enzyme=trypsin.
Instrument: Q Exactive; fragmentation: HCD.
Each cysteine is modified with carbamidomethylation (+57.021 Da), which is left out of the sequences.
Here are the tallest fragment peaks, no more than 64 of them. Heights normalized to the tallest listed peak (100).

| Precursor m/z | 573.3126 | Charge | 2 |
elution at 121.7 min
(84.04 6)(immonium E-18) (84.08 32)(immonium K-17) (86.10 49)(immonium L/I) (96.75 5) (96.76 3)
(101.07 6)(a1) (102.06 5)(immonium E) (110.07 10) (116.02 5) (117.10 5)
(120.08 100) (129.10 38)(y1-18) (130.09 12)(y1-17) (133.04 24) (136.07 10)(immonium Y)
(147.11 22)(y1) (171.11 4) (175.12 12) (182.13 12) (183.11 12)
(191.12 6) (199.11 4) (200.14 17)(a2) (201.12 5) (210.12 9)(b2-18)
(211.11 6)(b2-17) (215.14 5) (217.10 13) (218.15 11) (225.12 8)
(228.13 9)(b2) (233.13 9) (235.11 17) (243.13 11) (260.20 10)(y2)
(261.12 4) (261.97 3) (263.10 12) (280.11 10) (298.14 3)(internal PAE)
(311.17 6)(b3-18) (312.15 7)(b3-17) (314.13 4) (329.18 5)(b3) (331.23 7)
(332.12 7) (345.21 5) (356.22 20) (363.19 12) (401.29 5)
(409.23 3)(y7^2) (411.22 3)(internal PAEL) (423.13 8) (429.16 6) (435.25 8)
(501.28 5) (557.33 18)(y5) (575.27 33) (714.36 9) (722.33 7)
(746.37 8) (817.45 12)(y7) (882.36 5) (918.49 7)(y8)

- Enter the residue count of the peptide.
  Length: 10 residues.

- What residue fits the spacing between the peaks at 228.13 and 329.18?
  The observed gap, 101.05, agrees with the residue mass of threonine (T), 101.05.

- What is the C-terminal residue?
  It is lysine (K).

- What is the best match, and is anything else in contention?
  QVTPYPAELK
Estimated confidence: confident, 99%
Probable co-eluting peptide: FDCFPDTDK, charge 2, m/z 572.73; its peaks: 263.10 is b2; 363.19 is y3; 423.13 is b3; 575.27 is y5; 722.33 is y6; 882.36 is y7